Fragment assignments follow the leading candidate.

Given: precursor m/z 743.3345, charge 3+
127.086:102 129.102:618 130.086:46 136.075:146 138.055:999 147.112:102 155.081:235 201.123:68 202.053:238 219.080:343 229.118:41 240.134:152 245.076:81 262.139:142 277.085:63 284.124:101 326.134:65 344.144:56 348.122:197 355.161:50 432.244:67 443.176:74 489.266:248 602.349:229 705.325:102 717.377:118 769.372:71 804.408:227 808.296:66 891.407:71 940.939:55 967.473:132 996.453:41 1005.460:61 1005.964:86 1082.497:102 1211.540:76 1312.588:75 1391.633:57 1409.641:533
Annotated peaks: 147.11 = y1 +K; 262.14 = y2 +D; 432.24 = y4 +GL; 489.27 = y5 +G; 602.35 = y6 +I; 717.38 = y7 +D; 804.41 = y8 +S; 967.47 = y9 +Y; 1082.50 = y10 +D; 1211.54 = y11 +E; 1312.59 = y12 +T; 1409.64 = y13 +P; 705.33 = y13 2+; 769.37 = y14 2+ +K; 891.41 = y16 2+ +DE; 940.94 = y17 2+ +V; 1005.46 = y18 2+ +E; 219.08 = b2 +AM[+15.9949]; 348.12 = b3 +E; 129.10 = y1-H2O; 130.09 = y1-NH3; 1391.63 = y13-H2O; 996.45 = y18-H2O 2+; 155.08 = b2-CH4SO; 284.12 = b3-CH4SO; 201.12 = int. EV-CO; 229.12 = int. EV; 245.08 = int. DE; 277.09 = int. M[+15.9949]E; 326.13 = int. EVD-H2O; 344.14 = int. EVD; 443.18 = int. PTED; 136.08 = imm(Y); 1005.96 = y18 2+ isotope
Top hit: AM[+15.9949]EVDEKPTEDYSDIGGLDK - 99%
Modified residues: oxidation on M2; Calculated mass: 2226.9838 Da; Cleavages seen: 16 of 19; Source protein: AAA+ ATPase domain-containing protein (AXG93_862s1010, A0A176WJA4); Position in protein: 159-178; Residues whose order the peaks leave open: A1-M2, D5-E6, G17-L18

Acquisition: The sample derives from Marchantia polymorpha. Protease for the digest: trypsin. Instrument = Orbitrap Exploris 480; fragmentation = HCD.